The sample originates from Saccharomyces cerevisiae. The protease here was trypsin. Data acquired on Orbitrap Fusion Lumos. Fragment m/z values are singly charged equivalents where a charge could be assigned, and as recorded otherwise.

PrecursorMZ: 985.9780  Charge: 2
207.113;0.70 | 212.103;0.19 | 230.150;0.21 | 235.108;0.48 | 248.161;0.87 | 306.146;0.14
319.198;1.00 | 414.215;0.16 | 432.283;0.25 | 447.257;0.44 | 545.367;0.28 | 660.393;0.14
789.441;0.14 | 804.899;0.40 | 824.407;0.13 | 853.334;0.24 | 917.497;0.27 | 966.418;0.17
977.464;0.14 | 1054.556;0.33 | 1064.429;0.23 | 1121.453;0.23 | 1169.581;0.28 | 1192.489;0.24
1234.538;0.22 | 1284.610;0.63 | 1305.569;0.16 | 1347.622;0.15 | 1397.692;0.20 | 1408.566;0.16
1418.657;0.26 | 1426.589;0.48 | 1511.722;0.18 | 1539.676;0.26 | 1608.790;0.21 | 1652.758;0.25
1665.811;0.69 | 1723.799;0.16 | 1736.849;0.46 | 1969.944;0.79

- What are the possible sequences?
  SFAGPNLDDHQEDLLATK
Confidence: 99%

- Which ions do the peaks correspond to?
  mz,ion
319.20,y3
248.16,y2
207.11,a2
1665.81,y15
1284.61,y11
235.11,b2
1426.59,b13
1736.85,y16
804.90,y14^2+
1054.56,y9
545.37,y5
1169.58,y10
917.50,y8
1539.68,b14
432.28,y4
1652.76,b15
1608.79,y14
230.15,y2-18
1397.69,y12
212.10,PN internal
1723.80,b16
306.15,b3
660.39,y6
789.44,y7
977.46,prec-17^2+
824.41,y15-18^2+

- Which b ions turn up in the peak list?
  b2, b3, b13, b14, b15 and b16.

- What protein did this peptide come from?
  Coatomer subunit gamma (SEC21, P32074), residues 653 to 670.

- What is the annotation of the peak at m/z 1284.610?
  Peak at m/z 1284.610, assigned y11: the last 11 residues (DDHQEDLLATK), charge 1+.

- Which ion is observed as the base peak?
  The signal at m/z 319.198 is annotated y3: the last 3 residues (ATK), charge 1+.